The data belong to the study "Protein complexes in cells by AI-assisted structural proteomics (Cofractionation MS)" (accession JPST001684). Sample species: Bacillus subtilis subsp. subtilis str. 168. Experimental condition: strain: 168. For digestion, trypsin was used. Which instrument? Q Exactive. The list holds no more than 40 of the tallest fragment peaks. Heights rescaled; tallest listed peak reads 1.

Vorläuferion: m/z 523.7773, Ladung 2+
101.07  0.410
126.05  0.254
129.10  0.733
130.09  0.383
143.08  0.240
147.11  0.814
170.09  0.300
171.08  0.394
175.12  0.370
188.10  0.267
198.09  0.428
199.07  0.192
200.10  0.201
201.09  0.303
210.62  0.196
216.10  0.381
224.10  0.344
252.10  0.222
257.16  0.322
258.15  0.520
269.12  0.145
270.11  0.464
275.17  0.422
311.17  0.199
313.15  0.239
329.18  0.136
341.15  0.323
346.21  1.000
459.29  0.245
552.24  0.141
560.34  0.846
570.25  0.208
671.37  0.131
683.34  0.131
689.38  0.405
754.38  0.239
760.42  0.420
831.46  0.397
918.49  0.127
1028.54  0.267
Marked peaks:
147.11 → y1 +K
275.17 → y2 +Q
346.21 → y3 +A
459.29 → y4 +I
560.34 → y5 +T
689.38 → y6 +E
760.42 → y7 +A
831.46 → y8 +A
918.49 → y9 +S
216.10 → b2 +QS
129.10 → y1-H2O
130.09 → y1-NH3
257.16 → y2-H2O
258.15 → y2-NH3
329.18 → y3-NH3
671.37 → y6-H2O
198.09 → b2-H2O
199.07 → b2-NH3
269.12 → b3-H2O
270.11 → b3-NH3
341.15 → b4-NH3
570.25 → b6-H2O
683.34 → b7-H2O
754.38 → b8-H2O
101.07 → a1
188.10 → a2
143.08 → AA internal
200.10 → AQ internal
201.09 → AE internal
ID: QSAAETIAQK (confidence 0.99)
PTMs: none; Elemental formula: C43H75N13O17; Error: -0.3 ppm; Backbone bonds with an ion: 9 of 9; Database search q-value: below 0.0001; Source protein: Pyruvate dehydrogenase E1 component subunit alpha (pdhA, P21881); Position in protein: 216-225; Species: Bacillus subtilis; Observed mass: 1045.540 Da